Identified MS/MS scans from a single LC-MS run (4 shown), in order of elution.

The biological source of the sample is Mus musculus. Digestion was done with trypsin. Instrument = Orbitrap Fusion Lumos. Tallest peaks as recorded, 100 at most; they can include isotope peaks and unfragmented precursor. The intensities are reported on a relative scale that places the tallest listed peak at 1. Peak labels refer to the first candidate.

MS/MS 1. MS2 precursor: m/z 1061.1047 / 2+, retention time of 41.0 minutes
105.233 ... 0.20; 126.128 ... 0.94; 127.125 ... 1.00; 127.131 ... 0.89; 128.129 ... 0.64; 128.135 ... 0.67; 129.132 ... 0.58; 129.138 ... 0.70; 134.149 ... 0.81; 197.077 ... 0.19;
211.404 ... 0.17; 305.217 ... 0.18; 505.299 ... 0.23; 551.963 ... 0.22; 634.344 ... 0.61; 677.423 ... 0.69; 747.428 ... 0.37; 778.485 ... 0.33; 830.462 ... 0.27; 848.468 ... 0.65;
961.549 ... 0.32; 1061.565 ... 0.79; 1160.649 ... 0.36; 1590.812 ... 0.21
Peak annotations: y3 677.423, y4 778.485, y8 1160.649, b2 505.299, b3 634.344, b4 747.428, b5 848.468, b6 961.549, b5-H2O 830.462, intact tag 305.217, reporter ion 126.128, reporter ion 127.125, reporter ion 127.131, reporter ion 128.129, reporter ion 128.135, reporter ion 129.132, reporter ion 129.138, reporter ion 134.149
ID: (tmtpro)-AEEITIPADVTPEK(tmtpro) (good)

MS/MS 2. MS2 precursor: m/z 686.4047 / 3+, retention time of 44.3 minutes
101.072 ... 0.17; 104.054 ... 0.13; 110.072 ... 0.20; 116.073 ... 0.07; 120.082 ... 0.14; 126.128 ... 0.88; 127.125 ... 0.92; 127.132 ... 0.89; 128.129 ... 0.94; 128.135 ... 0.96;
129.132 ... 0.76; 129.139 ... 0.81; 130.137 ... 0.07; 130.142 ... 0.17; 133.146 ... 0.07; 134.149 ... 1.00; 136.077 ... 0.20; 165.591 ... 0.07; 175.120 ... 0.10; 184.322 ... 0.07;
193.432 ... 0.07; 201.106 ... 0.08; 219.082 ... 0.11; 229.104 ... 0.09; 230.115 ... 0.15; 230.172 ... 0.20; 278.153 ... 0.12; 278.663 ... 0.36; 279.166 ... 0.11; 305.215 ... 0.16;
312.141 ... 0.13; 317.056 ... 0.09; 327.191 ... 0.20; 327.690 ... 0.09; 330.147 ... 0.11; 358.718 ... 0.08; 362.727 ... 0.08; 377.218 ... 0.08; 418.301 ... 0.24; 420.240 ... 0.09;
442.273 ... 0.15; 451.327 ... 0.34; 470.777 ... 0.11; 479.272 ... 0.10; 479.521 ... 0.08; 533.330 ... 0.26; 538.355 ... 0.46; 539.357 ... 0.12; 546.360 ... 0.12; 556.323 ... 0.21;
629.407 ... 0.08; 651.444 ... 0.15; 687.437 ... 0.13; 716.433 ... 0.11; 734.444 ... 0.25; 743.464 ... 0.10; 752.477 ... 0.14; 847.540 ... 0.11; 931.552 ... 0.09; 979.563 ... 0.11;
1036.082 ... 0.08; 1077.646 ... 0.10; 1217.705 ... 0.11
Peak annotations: y1 451.327, y2 538.355, y3 651.444, y4 752.477, y5²⁺ 442.273, b1 418.301, b2 546.360, b4 734.444, b5 847.540, b3-H2O 629.407, b4-H2O 716.433, b6-NH3 931.552, imm. Q 101.072, imm. M 104.054, intact tag 305.215, reporter ion 126.128, reporter ion 127.125, reporter ion 127.132, reporter ion 128.129, reporter ion 128.135, reporter ion 129.132, reporter ion 129.139, reporter ion 130.137, reporter ion 130.142, reporter ion 133.146, reporter ion 134.149, y2 isotope 539.357
ID: (tmtpro)-LQTSLTEPMTLSK(tmtpro) (firm)

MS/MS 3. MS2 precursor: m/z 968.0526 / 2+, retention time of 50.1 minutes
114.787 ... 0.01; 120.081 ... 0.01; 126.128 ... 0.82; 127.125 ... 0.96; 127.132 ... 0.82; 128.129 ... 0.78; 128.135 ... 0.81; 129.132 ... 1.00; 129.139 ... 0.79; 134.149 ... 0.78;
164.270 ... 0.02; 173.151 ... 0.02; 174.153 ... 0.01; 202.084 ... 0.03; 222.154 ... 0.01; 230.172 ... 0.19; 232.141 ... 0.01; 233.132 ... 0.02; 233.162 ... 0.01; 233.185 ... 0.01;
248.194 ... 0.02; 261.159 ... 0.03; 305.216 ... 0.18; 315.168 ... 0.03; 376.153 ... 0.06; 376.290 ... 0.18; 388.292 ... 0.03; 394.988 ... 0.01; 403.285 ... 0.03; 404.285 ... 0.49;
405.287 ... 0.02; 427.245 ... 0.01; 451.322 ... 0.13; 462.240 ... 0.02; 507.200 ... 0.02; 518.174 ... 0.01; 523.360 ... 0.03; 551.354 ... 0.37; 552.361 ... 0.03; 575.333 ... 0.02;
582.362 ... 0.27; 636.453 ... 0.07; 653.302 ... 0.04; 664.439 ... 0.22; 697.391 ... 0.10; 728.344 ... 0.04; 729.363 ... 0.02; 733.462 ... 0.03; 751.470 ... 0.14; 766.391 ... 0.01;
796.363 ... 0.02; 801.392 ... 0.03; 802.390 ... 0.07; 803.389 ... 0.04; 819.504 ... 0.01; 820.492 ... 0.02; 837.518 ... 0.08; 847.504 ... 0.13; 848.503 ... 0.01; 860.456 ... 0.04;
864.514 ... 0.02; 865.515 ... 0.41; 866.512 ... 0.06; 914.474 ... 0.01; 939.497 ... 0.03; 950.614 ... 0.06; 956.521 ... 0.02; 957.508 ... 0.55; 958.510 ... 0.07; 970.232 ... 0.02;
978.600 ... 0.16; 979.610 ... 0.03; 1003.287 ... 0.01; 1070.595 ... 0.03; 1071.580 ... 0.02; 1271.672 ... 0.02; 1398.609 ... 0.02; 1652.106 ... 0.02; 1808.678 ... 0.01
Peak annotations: y1 451.322, y2 582.362, y3 697.391, y4 860.456, y5 957.508, y6 1070.595, y8 1271.672, b1 404.285, b2 551.354, b3 664.439, b4 751.470, b5 865.515, b6 978.600, y5-H2O 939.497, b4-H2O 733.462, b5-H2O 847.504, a1 376.290, a2 523.360, a5 837.518, internal SN 202.084, internal FI 261.159, internal ISN 315.168, internal PYD 376.153, internal FISN 462.240, imm. F 120.081, intact tag 305.216, reporter ion 126.128, reporter ion 127.125, reporter ion 127.132, reporter ion 128.129, reporter ion 128.135, reporter ion 129.132, reporter ion 129.139, reporter ion 134.149, b1 isotope 405.287, b2 isotope 552.361, b5-H2O isotope 848.503, b5 isotope 866.512, y5 isotope 958.510, b6 isotope 979.610
ID: (tmtpro)-VFISNIPYDMK(tmtpro) (firm)

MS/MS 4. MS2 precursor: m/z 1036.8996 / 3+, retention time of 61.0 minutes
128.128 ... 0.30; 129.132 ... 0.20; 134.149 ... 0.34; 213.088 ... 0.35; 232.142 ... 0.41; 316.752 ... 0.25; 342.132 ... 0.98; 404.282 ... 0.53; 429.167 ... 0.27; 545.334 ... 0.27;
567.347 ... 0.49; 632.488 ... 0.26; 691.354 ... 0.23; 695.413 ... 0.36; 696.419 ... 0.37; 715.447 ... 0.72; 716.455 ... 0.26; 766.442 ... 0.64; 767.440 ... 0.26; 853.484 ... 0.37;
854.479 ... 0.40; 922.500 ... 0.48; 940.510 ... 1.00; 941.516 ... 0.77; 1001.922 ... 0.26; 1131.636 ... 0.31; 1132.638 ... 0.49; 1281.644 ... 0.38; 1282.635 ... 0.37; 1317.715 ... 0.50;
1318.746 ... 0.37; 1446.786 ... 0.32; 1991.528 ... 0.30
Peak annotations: y2 232.142, y5 545.334, y7 715.447, y11 1131.636, y12 1317.715, b1 404.282, b2 567.347, b3 695.413, b4 766.442, b5 853.484, b6 940.510, b9 1281.644, b6-H2O 922.500, internal PD 213.088, internal PDE 342.132, reporter ion 128.128, reporter ion 129.132, reporter ion 134.149, y7 isotope 716.455, b4 isotope 767.440, b6 isotope 941.516
ID: (tmtpro)-VYQASSPDEVALVQWTESVGLTLVGR (good)